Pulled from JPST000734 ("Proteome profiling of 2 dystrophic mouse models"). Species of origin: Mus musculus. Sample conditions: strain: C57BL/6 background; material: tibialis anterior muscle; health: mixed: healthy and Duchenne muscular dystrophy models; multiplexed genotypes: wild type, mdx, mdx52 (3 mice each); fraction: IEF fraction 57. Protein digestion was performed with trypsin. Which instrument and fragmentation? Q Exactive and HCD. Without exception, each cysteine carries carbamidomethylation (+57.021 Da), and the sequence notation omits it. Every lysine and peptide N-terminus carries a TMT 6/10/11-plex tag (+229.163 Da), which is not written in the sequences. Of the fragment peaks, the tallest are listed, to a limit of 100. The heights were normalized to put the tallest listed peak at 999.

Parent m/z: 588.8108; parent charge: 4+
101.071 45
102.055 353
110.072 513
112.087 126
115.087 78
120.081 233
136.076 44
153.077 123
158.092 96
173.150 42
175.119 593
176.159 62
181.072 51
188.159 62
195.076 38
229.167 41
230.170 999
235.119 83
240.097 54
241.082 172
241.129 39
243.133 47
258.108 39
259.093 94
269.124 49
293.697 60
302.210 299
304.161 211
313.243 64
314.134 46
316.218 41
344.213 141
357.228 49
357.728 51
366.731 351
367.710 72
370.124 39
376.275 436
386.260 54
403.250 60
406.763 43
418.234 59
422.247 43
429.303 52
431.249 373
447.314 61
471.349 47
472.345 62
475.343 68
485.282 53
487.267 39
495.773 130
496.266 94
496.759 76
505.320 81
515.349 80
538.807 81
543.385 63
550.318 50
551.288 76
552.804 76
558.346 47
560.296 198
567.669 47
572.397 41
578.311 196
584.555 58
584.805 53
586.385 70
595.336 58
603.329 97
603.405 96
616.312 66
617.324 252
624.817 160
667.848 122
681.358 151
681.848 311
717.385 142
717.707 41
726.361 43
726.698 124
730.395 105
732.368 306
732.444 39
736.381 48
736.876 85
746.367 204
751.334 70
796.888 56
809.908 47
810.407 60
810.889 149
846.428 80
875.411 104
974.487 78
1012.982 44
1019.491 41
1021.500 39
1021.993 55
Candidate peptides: {"NSFREQLEEEEEAKR": "99%"}
Formula: C94[13C]8H164N26[15N]2O35 | Theoretical neutral mass: 2351.2123 Da | Mass error: +0.8 ppm | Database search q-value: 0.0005 | Protein: Myosin-9 (Myh9, Q8VDD5) | Position in protein: 1339-1353 | Taxon: Mus musculus | Stretches of unproven order: E5-Q6, A13-K14
Annotation:
y1	175.119
y3(2+)	302.210
y4(2+)	366.731
y6(2+)	495.773
y7(2+)	560.296
y8(2+)	624.817
y9(2+)	681.358
y11(2+)	809.908
b1	344.213
b2	431.249
b3	578.311
b4(2+)	367.710
b6(2+)	496.266
b7(2+)	552.804
b8(2+)	617.324
b9(2+)	681.848
b10(2+)	746.367
b11(2+)	810.889
b12(2+)	875.411
y1-NH3	158.092
y2-NH3	515.349
y3-NH3	586.385
y3-NH3(2+)	293.697
y4-H2O(2+)	357.728
y5-H2O(2+)	422.247
y6-NH3(2+)	487.267
y7-H2O(2+)	551.288
y10-H2O(2+)	736.381
y10-NH3(2+)	736.876
b4-NH3	717.385
b5-NH3	846.428
b6-NH3	974.487
a1	316.218
a2	403.250
a3	550.318
p-NH3(4+)	584.555
int(EQ-H2O)	240.097
int(EE-H2O)	241.082
int(LE)	243.133
int(EQ)	258.108
int(EE)	259.093
int(AK)	429.303
int(EAK)	558.346
Q immonium	101.071
E immonium	102.055
R-NH3 immonium	112.087
F immonium	120.081
intact tag	230.170
p-NH3(4+) isotope	584.805
y11(2+) isotope	810.407